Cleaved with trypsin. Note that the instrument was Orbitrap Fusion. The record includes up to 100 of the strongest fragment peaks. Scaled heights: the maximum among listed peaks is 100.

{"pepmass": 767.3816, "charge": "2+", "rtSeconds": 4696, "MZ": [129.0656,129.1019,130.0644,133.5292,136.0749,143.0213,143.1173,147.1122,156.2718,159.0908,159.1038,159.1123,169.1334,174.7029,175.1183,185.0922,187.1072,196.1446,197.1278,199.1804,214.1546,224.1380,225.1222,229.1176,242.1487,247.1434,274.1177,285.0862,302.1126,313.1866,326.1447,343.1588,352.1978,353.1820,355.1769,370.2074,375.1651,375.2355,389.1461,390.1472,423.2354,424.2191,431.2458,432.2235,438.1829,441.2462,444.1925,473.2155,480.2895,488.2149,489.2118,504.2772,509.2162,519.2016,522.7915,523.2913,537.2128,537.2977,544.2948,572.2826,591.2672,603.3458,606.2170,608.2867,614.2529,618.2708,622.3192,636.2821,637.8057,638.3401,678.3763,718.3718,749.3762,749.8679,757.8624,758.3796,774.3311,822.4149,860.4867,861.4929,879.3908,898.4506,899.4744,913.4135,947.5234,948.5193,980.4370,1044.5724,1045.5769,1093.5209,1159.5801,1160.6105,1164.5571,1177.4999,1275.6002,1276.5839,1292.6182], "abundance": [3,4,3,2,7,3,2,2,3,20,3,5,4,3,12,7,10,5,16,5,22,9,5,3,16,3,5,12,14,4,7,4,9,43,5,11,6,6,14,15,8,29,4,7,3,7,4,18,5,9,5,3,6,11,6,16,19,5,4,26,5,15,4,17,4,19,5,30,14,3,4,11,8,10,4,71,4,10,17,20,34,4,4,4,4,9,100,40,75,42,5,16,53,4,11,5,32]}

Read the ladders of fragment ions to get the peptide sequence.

Converting the precursor at m/z 767.3816 (2+) to neutral mass gives 1532.749 Da.

y series | from C-terminus | start H2O + H+ (19.018):
y1 175.1183: +156.1005 = R
y3 375.2355: +200.1172 = a gap consistent with L/I + S, or T + V
y4 504.2772: +129.0417 = E
y5 603.3458: +99.0686 = V
y6 718.3718: +115.0260 = D
y7 879.3908: +161.0190 = C(+58.01)
y8 980.4370: +101.0462 = T
y9 1093.5209: +113.0839 = L/I
y10 1164.5571: +71.0362 = A
y11 1292.6182: +128.0611 = Q
What is left from the last y ion to MH+: 241.14 = a gap consistent with L/I + Q

Reading from the N-terminal end, the b series starts at a proton (1.007):
b2 242.1487: +241.1414 = a gap consistent with L/I + Q
b3 370.2074: +128.0587 = Q
b4 441.2462: +71.0388 = A

Putting the steps together: <241.1414>QALTC[Carboxymethyl]DVE<200.1172>R. This is not a full sequence. Each L may be isoleucine.

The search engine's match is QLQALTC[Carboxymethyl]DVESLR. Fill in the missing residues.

241.1414 = QL (calculated 241.143)
200.1172 = SL (calculated 200.116)
Its calculated mass is 1532.750 Da, and the precursor gives 1532.749.

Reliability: 0.99
Annotation: y8 980.4370 | precursor-H2O++ 758.3796 | y10 1164.5571 | b3-NH3 353.1820 | y9 1093.5209 | y7 879.3908 | y11 1292.6182 | b4-NH3 424.2191 | a2 214.1546 | b2 242.1487 | y5 603.3458 | y11-H2O++ 637.8057 | y1 175.1183 | b3 370.2074 | y11-NH3 1275.6002 | y6 718.3718 | b3-H2O 352.1978 | b2-H2O 224.1380 | b4-H2O 423.2354 | b4 441.2462 | y3 375.2355 | b2-NH3 225.1222 | b5-NH3 537.2977 | int LQA 313.1866 | b8-H2O 913.4135 | y4 504.2772 | int VE 229.1176
Likely co-fragmented peptide: VSWDPSPSPVLGYK, 2+, precursor 766.39. Ions: y1 147.1122 | b2 187.1072 | b4 488.2149 | y8 860.4867 | y9 947.5234 | y10 1044.5724